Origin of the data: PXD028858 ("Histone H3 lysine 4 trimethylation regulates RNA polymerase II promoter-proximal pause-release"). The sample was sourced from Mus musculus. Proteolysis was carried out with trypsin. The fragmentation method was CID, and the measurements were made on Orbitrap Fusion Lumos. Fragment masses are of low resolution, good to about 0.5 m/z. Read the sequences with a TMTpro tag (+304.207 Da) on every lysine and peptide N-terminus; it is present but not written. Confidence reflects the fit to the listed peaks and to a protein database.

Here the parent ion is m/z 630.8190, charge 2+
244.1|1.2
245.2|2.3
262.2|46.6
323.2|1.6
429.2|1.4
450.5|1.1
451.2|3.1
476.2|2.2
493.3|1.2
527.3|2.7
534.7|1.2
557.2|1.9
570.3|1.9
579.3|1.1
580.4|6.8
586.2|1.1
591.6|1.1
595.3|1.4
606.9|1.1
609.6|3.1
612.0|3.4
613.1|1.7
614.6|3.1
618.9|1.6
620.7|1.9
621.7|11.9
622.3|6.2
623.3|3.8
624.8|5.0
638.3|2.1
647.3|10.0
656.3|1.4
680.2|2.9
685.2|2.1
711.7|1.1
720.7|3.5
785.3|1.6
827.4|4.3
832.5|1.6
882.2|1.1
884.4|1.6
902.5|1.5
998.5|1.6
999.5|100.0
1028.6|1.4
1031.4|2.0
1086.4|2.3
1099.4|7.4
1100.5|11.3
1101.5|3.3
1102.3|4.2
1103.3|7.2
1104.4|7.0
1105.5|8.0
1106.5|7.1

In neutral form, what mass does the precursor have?
That works out to 1259.623 Da: (m/z − 1.00728) × 2.

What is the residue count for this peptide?
It has 9 residues.

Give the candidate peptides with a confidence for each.
GNFGFGDSR
ID confidence: 0.99
Runners-up: none in contention

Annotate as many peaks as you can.
y(2) +SR = 262.2, y(6) = 638.3, b(2) +GN = 476.2, b(4) +FG = 680.2, b(5) +F = 827.4, b(7) +GD = 999.5, b(8) +S = 1086.4, y(2)-NH3 = 245.2, prec-H2O++ = 621.7

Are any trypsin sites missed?
Missed sites: 0.

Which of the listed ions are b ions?
b2, b4, b5, b7 and b8.

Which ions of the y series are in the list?
y2 and y6.

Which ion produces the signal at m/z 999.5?
The identity of the m/z 999.5 peak is b(7): the first 7 residues (GNFGFGD), charge 1+.